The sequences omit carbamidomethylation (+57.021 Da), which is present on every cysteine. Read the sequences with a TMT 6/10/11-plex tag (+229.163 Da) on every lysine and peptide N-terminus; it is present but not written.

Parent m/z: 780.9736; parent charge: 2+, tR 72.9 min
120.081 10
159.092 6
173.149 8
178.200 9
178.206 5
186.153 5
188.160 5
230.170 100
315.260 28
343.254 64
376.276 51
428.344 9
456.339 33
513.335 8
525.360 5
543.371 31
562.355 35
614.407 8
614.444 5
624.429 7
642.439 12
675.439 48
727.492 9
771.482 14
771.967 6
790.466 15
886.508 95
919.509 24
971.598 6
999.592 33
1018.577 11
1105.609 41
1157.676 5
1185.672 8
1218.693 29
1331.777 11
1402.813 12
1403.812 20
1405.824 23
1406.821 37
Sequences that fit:
* LISVEDLWK (firm, 99%)
Formula: C68[13C]8H123N13[15N]2O19; Calculated mass: 1559.9329 Da; Error: -0.1 ppm; Intensity explained: 81%; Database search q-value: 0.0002; Species: Mus musculus; Residues the ladder does not order: none
Peak annotations:
120.081 10 n/a
159.092 6 W immonium
173.149 8 n/a
178.200 9 n/a
178.206 5 n/a
186.153 5 n/a
188.160 5 n/a
230.170 100 tag ion
315.260 28 a1
343.254 64 b1
376.276 51 y1
428.344 9 a2
456.339 33 b2
513.335 8 n/a
525.360 5 b3-H2O
543.371 31 b3
562.355 35 y2
614.407 8 n/a
614.444 5 a4
624.429 7 b4-H2O
642.439 12 b4
675.439 48 y3
727.492 9 n/a
771.482 14 b5
771.967 6 precursor-H2O++
790.466 15 y4
886.508 95 b6
919.509 24 y5
971.598 6 a7
999.592 33 b7
1018.577 11 y6
1105.609 41 y7
1157.676 5 a8
1185.672 8 b8
1218.693 29 y8
1331.777 11 n/a
1402.813 12 n/a
1403.812 20 n/a
1405.824 23 n/a
1406.821 37 n/a

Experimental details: The analysed material came from Mus musculus. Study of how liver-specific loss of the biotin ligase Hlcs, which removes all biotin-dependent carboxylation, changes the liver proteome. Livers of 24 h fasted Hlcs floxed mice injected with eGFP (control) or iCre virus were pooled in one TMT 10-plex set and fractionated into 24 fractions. Peptides were produced with trypsin as the protease. Fragmentation by HCD; spectra measured on Orbitrap Fusion Lumos.